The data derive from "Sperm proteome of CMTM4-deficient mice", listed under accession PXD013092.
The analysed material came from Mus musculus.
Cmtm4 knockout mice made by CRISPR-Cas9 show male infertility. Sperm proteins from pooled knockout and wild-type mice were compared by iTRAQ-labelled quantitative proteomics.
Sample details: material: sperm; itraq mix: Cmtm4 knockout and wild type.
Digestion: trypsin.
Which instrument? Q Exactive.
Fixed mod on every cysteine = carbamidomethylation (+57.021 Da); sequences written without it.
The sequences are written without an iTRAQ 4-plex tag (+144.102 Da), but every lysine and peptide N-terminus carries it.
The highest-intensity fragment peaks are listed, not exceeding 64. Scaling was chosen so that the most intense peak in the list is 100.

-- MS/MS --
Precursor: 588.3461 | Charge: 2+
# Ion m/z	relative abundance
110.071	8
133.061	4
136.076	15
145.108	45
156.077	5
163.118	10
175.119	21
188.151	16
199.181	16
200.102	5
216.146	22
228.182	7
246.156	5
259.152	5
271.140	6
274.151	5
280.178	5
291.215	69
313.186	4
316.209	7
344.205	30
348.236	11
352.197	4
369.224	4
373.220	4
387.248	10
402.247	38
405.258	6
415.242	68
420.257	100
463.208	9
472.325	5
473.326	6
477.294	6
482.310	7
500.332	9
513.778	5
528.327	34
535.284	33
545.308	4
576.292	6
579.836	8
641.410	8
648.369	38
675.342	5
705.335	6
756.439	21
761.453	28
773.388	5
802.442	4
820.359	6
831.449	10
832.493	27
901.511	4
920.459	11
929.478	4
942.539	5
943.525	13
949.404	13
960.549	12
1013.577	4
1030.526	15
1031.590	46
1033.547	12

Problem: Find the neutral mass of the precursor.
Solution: Take the m/z, subtract 1.00728, multiply what remains by 2, and you get 1174.678 Da.

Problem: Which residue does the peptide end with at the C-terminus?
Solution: It is lysine (K).

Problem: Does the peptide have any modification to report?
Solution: Modifications to report: none.

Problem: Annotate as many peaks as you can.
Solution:
y1 291.22
y2 420.26
y3 535.28
y4 648.37
y5 761.45
y6 832.49
y7 960.55
b1 216.15
b2 344.21
b3 415.24
b4 528.33
b5 641.41
b6 756.44
y2-H2O 402.25
y7-H2O 942.54
y7-NH3 943.53
a1 188.15
a2 316.21
a3 387.25
a4 500.33
parent-NH3²⁺ 579.84
int. QA 200.10
int. QAL 313.19
cleaved tag 145.11

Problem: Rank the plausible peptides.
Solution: AQALLDEK
Conf.: 0.99
Lower-ranked matches: none

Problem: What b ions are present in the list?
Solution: b1, b2, b3, b4, b5 and b6.

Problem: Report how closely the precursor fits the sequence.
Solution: Theoretical m/z 588.3473; mass error -2.1 ppm.

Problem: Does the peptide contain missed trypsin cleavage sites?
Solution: No site was missed.

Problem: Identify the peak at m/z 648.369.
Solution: The ion y4 accounts for m/z 648.369: the last 4 residues (LDEK), charge 1+.